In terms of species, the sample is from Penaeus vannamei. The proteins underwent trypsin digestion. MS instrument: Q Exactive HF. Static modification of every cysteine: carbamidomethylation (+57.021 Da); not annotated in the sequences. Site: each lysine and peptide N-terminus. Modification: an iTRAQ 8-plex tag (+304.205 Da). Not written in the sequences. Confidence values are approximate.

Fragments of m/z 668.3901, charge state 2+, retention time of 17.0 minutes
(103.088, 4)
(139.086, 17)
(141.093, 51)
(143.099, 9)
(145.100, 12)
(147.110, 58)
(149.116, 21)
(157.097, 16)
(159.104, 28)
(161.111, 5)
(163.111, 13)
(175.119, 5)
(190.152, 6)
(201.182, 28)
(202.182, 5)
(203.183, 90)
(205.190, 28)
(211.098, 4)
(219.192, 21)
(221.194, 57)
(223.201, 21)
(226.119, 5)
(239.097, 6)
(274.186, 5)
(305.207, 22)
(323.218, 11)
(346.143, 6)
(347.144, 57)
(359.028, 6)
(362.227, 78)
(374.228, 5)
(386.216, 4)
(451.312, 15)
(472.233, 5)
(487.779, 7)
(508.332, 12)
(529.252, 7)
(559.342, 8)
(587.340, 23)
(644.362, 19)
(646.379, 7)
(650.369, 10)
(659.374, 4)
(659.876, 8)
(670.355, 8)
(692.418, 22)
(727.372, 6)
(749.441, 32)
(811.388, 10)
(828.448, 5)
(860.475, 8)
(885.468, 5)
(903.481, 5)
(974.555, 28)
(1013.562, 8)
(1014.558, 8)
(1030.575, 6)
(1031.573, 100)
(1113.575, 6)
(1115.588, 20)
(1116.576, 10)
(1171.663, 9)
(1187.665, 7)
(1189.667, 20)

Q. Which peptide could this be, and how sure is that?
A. GPQGPSGK, probability 95%

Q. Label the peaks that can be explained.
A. b1 = 362.227, y1 = 451.312, y7^2+ = 487.779, y2 = 508.332, a3 = 559.342, b3 = 587.340, b4 = 644.362, parent-H2O^2+ = 659.374, parent-NH3^2+ = 659.876, y4 = 692.418, y5 = 749.441, b6 = 828.448, y6-NH3 = 860.475, b7 = 885.468, y7 = 974.555

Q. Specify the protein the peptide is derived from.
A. Fibril-forming collagen alpha chain-like (C7M84_006818, A0A423TE44), residues 607 to 614; the same sequence is also encoded elsewhere (other genes: 1).